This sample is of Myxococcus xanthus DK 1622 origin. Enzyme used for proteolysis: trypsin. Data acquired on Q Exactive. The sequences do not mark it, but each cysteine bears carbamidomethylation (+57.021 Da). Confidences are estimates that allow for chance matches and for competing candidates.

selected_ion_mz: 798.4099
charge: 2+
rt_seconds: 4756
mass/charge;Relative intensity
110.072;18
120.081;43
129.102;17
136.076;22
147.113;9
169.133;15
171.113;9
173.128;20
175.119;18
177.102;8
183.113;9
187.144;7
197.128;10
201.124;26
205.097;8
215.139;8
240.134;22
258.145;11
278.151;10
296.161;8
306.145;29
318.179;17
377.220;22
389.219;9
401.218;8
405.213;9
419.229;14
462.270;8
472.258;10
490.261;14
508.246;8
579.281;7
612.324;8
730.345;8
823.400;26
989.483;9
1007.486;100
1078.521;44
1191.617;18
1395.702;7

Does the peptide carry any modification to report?
No, there is none to report.

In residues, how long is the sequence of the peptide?
Peptide length = 15 residues.

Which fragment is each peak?
147.11 = y1 +K, 278.15 = y2 +M, 508.25 = y4 +TE, 579.28 = y5 +A, 823.40 = y7 +PF, 1007.49 = y9 +PS, 1078.52 = y10 +A, 1191.62 = y11 +L, 1395.70 = y13 +GF, 201.12 = b2 +VT, 258.15 = b3 +G, 405.21 = b4 +F, 129.10 = y1-18, 989.48 = y9-18, 183.11 = b2-18, 240.13 = b3-18, 173.13 = a2, 377.22 = a4, 177.10 = internal GF-28, 205.10 = internal GF, 306.15 = internal TGF, 318.18 = internal GFL, 389.22 = internal GFLA, 419.23 = internal TGFL, 120.08 = Imm-F

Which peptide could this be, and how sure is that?
VTGFLAPSPFATEMK
Match probability: 99%

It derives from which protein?
Thiol:disulfide interchange protein DsbD (dbsD, Q1D2G8), residues 482 to 496.